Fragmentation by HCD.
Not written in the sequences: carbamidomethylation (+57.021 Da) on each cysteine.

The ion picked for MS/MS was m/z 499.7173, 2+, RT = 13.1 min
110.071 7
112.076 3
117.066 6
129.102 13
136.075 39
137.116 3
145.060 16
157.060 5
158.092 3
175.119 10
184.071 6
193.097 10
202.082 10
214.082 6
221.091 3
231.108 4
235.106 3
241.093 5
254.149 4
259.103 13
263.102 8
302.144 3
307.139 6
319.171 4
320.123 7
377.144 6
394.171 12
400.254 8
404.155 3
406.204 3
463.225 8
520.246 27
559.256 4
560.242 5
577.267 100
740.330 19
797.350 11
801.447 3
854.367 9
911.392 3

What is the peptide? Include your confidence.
{"SGGGYGGGSGSR": 0.99}

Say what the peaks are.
{"175.119": "y1", "319.171": "y3", "406.204": "y4", "463.225": "y5", "520.246": "y6", "577.267": "y7", "740.330": "y8", "797.350": "y9", "854.367": "y10", "911.392": "y11", "145.060": "b2", "202.082": "b3", "259.103": "b4", "158.092": "y1-NH3", "302.144": "y3-NH3", "559.256": "y7-H2O", "560.242": "y7-NH3", "184.071": "b3-H2O", "241.093": "b4-H2O", "404.155": "b5-H2O", "117.066": "a2", "231.108": "a4", "193.097": "int(GY-CO)", "221.091": "int(GY)", "136.075": "Imm-Y"}

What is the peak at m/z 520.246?
The peak at m/z 520.246 comes from y6, that is, the last 6 residues (GGSGSR), charge 1+.